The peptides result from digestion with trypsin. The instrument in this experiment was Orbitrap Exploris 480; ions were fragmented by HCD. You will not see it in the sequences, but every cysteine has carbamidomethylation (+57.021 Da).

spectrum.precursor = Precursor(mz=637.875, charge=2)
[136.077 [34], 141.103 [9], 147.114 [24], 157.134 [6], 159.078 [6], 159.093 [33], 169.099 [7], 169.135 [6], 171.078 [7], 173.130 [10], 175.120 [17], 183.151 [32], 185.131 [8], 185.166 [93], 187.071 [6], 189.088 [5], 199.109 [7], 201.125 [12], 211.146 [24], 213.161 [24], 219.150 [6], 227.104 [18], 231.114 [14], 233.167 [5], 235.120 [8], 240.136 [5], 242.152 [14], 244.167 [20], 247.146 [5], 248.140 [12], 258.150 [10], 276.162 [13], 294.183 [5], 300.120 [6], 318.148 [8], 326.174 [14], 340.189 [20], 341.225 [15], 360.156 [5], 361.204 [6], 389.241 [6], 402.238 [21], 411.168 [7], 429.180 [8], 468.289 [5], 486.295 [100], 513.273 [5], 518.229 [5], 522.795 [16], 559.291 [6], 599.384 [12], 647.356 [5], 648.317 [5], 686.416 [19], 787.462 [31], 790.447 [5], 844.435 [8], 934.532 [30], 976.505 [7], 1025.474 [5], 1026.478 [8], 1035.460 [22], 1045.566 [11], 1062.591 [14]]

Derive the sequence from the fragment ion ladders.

The precursor at m/z 637.875, charge 2+, has a neutral mass of 1273.735 Da.

Reading the y ions from the C-terminus, with water plus a proton (19.018) as the start:
y1 147.114: +128.096 = K
y3 389.241: +242.127 = a gap that fits E + L/I, or K + N (order open)
y4 486.295: +97.054 = P
y5 599.384: +113.089 = L/I
y6 686.416: +87.032 = S
y7 787.462: +101.046 = T
y8 934.532: +147.070 = F
y9 1062.591: +128.059 = Q
Last y ion to whole peptide (MH+): 212.15 = a gap that fits L/I + V (order open)

b series, N-terminal residue first, counted from a proton (1.007):
b2 213.161: +212.154 = a gap that fits L/I + V (order open)
b3 341.225: +128.064 = Q

Sequence with mass gaps: {212.154}QFTSLP{242.127}K. Leu and Ile weigh the same, so both are written L.

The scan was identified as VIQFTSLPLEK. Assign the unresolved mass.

212.154: VI, 212.152 by calculation
242.127: LE, 242.127 by calculation
Peptide mass: 1273.728 Da (calculated).

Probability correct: 99%
Labelled peaks:
147.11,y1
389.24,y3
486.30,y4
599.38,y5
686.42,y6
787.46,y7
934.53,y8
1062.59,y9
213.16,b2
341.23,b3
258.15,y2-H2O
468.29,y4-H2O
1045.57,y9-NH3
522.80,y9-H2O^2
185.17,a2
171.08,internal TS-H2O
173.13,internal SL-CO
183.15,internal LP-CO
189.09,internal TS
201.13,internal SL
211.15,internal LP
242.15,internal IQ
340.19,internal PLE